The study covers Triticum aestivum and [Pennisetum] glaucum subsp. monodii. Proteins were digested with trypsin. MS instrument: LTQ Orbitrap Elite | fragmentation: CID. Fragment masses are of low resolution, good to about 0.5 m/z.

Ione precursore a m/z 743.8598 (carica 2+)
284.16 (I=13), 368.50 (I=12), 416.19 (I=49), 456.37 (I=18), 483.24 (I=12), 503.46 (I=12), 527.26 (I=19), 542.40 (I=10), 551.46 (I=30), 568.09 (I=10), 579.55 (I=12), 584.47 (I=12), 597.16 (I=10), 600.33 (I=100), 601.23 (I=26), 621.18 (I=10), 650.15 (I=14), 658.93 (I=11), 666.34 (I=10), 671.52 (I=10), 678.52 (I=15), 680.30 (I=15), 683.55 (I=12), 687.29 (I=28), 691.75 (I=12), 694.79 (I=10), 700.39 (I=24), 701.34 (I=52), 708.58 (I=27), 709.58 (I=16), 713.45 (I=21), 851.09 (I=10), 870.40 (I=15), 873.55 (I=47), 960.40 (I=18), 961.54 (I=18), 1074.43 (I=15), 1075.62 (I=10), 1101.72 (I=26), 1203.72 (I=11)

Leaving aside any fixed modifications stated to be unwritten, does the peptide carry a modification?
No, none.

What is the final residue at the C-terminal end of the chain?
R = arginine.

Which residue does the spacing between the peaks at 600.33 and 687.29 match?
The spacing of 86.96 matches serine (S), whose residue mass is 87.03.

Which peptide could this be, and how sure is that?
IGLENSEGSPSPSGR
Reliability: near certain, 99%

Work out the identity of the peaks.
- 416.19: y4
- 600.33: y6 +PS
- 687.29: y7 +S
- 873.55: y9 +EG
- 960.40: y10 +S
- 1074.43: y11 +N
- 658.93: y13++ +LE
- 284.16: b3 +IGL
- 527.26: b5 +EN
- 597.16: b6-NH3
- 870.40: b9-NH3
- 601.23: y6 M+1
- 1075.62: y11 M+1

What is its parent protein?
SEC7 domain-containing protein (CFC21_022879, A0A9R1ED81, Triticum aestivum), residues 1366 to 1380 (not unique: other genes encoding it, 1).

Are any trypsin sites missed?
Zero missed sites.

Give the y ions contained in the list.
y4, y6, y7, y9, y10, y11 and y13.

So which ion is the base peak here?
The peak at m/z 600.33 comes from y6, that is, the last 6 residues (PSPSGR), charge 1+.